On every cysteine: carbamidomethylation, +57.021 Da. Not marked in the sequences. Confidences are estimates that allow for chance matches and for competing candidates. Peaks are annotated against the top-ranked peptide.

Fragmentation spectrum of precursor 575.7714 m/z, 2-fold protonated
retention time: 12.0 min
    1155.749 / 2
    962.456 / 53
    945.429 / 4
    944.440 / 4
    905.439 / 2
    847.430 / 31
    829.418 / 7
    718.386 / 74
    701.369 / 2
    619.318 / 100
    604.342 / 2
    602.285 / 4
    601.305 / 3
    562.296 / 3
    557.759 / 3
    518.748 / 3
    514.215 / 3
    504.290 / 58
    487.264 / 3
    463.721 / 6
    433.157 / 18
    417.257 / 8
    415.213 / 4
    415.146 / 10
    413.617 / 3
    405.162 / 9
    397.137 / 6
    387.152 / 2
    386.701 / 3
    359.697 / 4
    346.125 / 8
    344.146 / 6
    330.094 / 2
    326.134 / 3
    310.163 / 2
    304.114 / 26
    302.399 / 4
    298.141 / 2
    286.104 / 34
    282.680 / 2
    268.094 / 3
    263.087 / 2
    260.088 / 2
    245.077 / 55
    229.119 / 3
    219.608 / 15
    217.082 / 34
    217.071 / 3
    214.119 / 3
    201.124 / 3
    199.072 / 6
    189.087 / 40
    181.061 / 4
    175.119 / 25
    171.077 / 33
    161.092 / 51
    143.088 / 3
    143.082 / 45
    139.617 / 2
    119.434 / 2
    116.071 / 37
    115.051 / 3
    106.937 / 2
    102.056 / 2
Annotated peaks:
y1 175.119
y2 417.257
y3 504.290
y4 619.318
y4++ 310.163
y5 718.386
y5++ 359.697
y6 847.430
y7 962.456
b2 189.087
b3 304.114
b4 433.157
y3-NH3 487.264
y4-H2O 601.305
y4-NH3 602.285
y6-H2O 829.418
y6-H2O++ 415.213
y7-H2O 944.440
y7-NH3 945.429
b2-H2O 171.077
b3-H2O 286.104
b4-H2O 415.146
b5-H2O 514.215
a2 161.092
a4 405.162
internal-TD-H2O 199.072
internal-EV-CO 201.124
internal-TD 217.082
internal-EV 229.119
internal-DE 245.077
internal-DEV-H2O 326.134
internal-DEV 344.146
internal-TDE 346.125
imm E 102.056
Best hit: STDEVDSK(gg)R (high)
PTMs: a diglycine remnant of ubiquitin on K8 | Formula: C44H75N15O21 | Precursor error: +1.8 ppm | Bond coverage: 7 of 8 | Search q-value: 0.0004 | Taxon: Homo sapiens

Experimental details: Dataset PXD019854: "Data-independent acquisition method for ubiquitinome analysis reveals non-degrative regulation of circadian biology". The sample comes from Homo sapiens. Conditions of this sample: strain: U2OS; material: cells; treatment: MG132 (proteasome inhibitor); dose: 10 µM; time: 4 h; medium: DMEM with 10% fetal bovine serum; extract: diGly (K-ε-GG) antibody enrichment; fraction: pool P2. Digestion protease: trypsin. Instrument and fragmentation method: Q Exactive, HCD.